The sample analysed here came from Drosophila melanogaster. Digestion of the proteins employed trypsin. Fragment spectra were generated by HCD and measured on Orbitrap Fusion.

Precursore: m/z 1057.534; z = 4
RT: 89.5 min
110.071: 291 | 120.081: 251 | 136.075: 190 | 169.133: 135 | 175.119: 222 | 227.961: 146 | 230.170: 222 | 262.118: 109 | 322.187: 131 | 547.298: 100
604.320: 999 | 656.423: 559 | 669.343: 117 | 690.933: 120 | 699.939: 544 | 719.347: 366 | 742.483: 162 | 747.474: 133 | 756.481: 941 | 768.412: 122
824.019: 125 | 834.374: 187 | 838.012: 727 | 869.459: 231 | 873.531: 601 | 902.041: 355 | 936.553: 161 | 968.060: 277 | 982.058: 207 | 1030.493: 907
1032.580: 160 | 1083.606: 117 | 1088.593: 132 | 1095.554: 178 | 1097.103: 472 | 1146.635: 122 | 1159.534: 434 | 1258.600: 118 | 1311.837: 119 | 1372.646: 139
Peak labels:
120.081	imm F
136.075	imm Y
175.119	y1
230.170	intact tag
262.118	internal FN
322.187	y2
547.298	y5
604.320	y6
656.423	b8^2+
690.933	b9-H2O^2+
699.939	b9^2+
719.347	y7
747.474	b10-H2O^2+
756.481	b10^2+
834.374	y8
838.012	b11^2+
873.531	b12^2+
902.041	b13^2+
982.058	b14^2+
1030.493	y10
1032.580	b15^2+
1088.593	b16-NH3^2+
1097.103	b16^2+
1146.635	b17^2+
1159.534	y11
1258.600	y12
1311.837	b8
1372.646	y13
Likeliest peptide: (tmt)-VLNK(tmt)LGLDSLYAGC(cam)TEVTGEEFNVEPVDDGPGAFR
Confidence: almost certain
Formula: C181[13C]8H294N44[15N]2O61S
Calculated mass: 4226.1247 Da
Backbone bonds with an ion: 20 of 34
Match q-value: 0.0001